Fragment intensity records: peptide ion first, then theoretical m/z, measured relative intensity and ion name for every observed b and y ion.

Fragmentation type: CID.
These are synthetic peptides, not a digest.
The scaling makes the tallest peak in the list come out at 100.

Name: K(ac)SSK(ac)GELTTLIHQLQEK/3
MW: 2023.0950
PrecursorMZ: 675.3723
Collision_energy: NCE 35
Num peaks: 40
258.145 8 b2+
259.153 1 y4++
276.155 2 y2+
345.177 3 b3+
391.711 12 y6++
404.214 2 y3+
407.719 2 b7++
448.253 4 y7++
458.243 14 b8++
504.795 2 y8++
508.767 1 b9++
515.282 4 b4+
517.298 7 y4+
555.319 8 y9++
565.309 2 b10++
572.304 4 b5+
605.843 7 y10++
621.851 4 b11++
645.357 13 y5+
662.385 5 y11++
690.380 4 b12++
701.346 2 b6+
726.906 4 y12++
754.409 2 b13++
755.417 33 y13++
782.416 17 y6+
810.951 30 b14++
814.430 3 b7+
840.470 14 y14++
874.981 23 b15++
883.986 100 y15++
895.500 9 y7+
915.478 2 b8+
927.502 23 y16++
939.502 17 b16++
1008.584 2 y8+
1016.526 2 b9+
1109.631 2 y9+
1129.610 2 b10+
1242.694 1 b11+

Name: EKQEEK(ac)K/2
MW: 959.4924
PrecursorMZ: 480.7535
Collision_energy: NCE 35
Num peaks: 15
147.113 14 y1+
258.145 49 b2+
317.218 40 y2+
322.648 8 b5++
352.185 4 y5++
386.203 14 b3+
407.701 5 b6++
416.232 31 y6++
446.261 10 y3+
515.246 11 b4+
575.304 24 y4+
644.289 19 b5+
703.362 100 y5+
814.394 21 b6+
831.457 11 y6+

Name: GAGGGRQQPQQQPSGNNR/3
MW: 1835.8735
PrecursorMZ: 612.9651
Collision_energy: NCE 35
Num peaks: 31
186.087 2 b3+
243.109 3 b4+
289.162 5 y2+
300.130 5 b5+
322.659 17 y6++
356.678 2 b8++
386.688 3 y7++
450.718 5 y8++
456.231 3 b6+
460.226 8 y4+
469.234 17 b10++
533.263 32 b11++
547.258 3 y5+
563.273 63 y10++
584.290 7 b7+
597.292 73 b12++
627.303 3 y11++
644.311 83 y6+
645.819 5 b13++
689.335 3 b14++
712.349 35 b8+
769.383 25 y13++
772.370 18 y7+
797.893 35 y14++
826.404 23 y15++
831.888 2 b17++
854.915 100 y16++
900.428 8 y8+
937.460 8 b10+
1065.518 2 b11+
1193.577 3 b12+

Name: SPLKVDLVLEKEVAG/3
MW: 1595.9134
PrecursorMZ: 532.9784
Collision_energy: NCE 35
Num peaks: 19
373.208 41 y7++
377.229 4 b7++
422.742 4 y8++
426.763 38 b8++
483.305 32 b9++
503.282 11 y5+
547.826 8 b10++
611.874 2 b11++
632.325 37 y6+
640.366 1 b6+
676.395 15 b12++
706.922 3 y13++
725.929 100 b13++
745.409 45 y7+
753.451 20 b7+
755.448 1 y14++
761.448 64 b14++
852.519 32 b8+
965.603 1 b9+